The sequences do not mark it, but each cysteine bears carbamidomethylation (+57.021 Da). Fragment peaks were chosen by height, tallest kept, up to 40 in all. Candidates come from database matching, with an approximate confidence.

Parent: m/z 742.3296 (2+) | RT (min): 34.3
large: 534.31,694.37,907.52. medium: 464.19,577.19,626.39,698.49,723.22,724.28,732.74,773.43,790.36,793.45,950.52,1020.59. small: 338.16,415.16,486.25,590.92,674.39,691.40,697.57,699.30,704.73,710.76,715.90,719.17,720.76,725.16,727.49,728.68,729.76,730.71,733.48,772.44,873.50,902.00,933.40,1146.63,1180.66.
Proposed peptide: unknown

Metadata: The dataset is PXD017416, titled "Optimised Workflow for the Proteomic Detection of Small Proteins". The material is from Bacillus subtilis subsp. subtilis str. 168. Recorded for this sample: strain: 168 trp+; material: cells (intracellular proteins); extract: Arg-C digest; method: LTQ Orbitrap Elite, CID. Acquired with CID fragmentation. Fragment tolerance: 0.5 m/z.